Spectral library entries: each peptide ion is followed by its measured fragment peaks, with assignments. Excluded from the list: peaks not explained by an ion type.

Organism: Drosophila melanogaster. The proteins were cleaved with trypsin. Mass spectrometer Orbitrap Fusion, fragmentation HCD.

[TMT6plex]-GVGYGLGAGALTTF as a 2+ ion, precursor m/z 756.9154
120.081 53 imm(F)
157.097 45 int VG
166.086 155 y1
175.108 127 int TT-CO
185.092 172 int TT-H2O
186.087 92 int GAG
187.144 18 int LT-CO
197.128 86 int LT-H2O
203.103 150 int TT
215.139 69 int LT
228.134 23 int GLG
230.170 61 whole tag
242.150 21 int LGA
249.123 65 y2-H2O
257.124 33 int GAGA
267.134 208 y2
268.165 38 int ALT-H2O
286.176 20 int ALT
287.191 65 b1
343.197 23 int GALT
358.265 86 a2
386.260 139 b2
443.281 147 b3
481.268 107 y4
578.350 130 a4
606.345 278 b4
635.371 27 a5
663.366 999 b5
748.455 207 a6
776.450 500 b6
805.476 19 a7
833.472 749 b7
876.514 125 a8
904.509 312 b8
933.536 29 a9
961.530 744 b9
1004.572 292 a10
1014.557 18 b10-H2O
1032.567 714 b10
1117.657 53 a11
1145.651 101 b11
1228.687 19 b12-H2O
ID confidence: 0.99

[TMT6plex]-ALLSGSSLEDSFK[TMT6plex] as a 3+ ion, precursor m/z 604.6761
120.081 195 imm(F)
173.128 111 int LS-CO
201.123 64 int LS
215.139 50 int LE-CO
230.170 405 whole tag
243.133 70 int LE
301.207 141 b1
376.275 999 y1
386.295 42 a2
414.290 398 b2
499.380 41 a3
523.343 572 y2
527.374 575 b3
596.396 63 b4-H2O
610.375 643 y3
614.406 301 b4
653.417 64 b5-H2O
671.428 359 b5
707.391 104 y4-H2O
725.402 700 y4
730.465 106 a6
740.449 282 b6-H2O
758.459 369 b6
817.497 162 a7
827.481 757 b7-H2O
836.434 178 y5-H2O
845.491 614 b7
854.444 413 y5
930.581 44 a8
940.565 70 b8-H2O
958.576 69 b8
967.528 38 y6
ID confidence: 0.99

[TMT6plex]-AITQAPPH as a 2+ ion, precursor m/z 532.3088
156.077 403 y1
195.113 49 int PP
230.171 176 whole tag
235.119 180 y2-H2O
253.130 381 y2
273.213 49 a1
301.208 156 b1
350.183 510 y3
386.297 54 a2
414.292 250 b2
421.220 27 y4
487.345 19 a3
497.329 144 b3-H2O
515.340 296 b3
615.404 175 a4
625.389 146 b4-H2O
643.399 988 b4
686.442 178 a5
696.426 19 b5-H2O
697.408 19 b5-NH3
714.436 999 b5
811.490 21 b6
ID confidence: 0.99

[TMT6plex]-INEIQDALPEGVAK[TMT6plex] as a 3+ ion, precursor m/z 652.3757
199.108 215 int PE-CO
226.082 31 int NE-H2O
227.103 219 int PE
230.170 367 whole tag
244.093 250 int NE
284.124 223 int PEG
315.130 38 int QDA
315.259 35 a1
343.254 84 b1
357.177 42 int NEI
376.276 353 y1
383.193 74 int PEGV
406.248 28 y6-H2O(2+)
415.253 191 y6(2+)
447.313 674 y2
457.298 112 b2
546.382 137 y3
558.345 77 a3
586.340 847 b3
603.403 672 y4
671.430 73 a4
681.414 28 b4-H2O
699.425 678 b4
714.436 62 y5-H2O
732.446 317 y5
811.489 37 y6-H2O
827.484 112 b5
829.499 999 y6
925.485 34 b6-NH3
942.511 820 b6
985.553 62 a7
1013.548 708 b7
1098.637 55 a8
1126.632 202 b8
ID confidence: 0.90

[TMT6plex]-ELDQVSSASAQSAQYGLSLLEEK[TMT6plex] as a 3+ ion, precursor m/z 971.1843
136.076 82 imm(Y)
159.076 155 int SA
198.087 113 int QS-H2O
200.103 130 int AQ
201.123 58 int LS
216.098 72 int QS
230.170 654 whole tag
269.124 132 int SAQ-H2O
287.135 178 int SAQ
292.129 71 int QY
349.150 70 int QYG
359.213 167 b1
376.276 715 y1
472.297 126 b2
487.308 55 y2-H2O
505.318 647 y2
587.324 672 b3
616.350 113 y3-H2O
634.361 820 y3
687.387 86 a4
715.383 999 b4
747.445 764 y4
786.456 145 a5
814.451 919 b5
860.529 361 y5
883.473 115 y14(2+)
901.483 397 b6
947.561 615 y6
988.515 304 b7
1031.556 57 a8
1041.542 171 b8-H2O
1059.552 366 b8
1060.645 120 y7
1117.666 499 y8
1128.573 157 b9-H2O
1146.584 314 b9
1199.611 161 b10-H2O
1217.621 241 b10
1280.730 193 y9
1345.680 155 b11
1408.786 55 y10
1409.790 65 y10 iso1
ID confidence: 0.99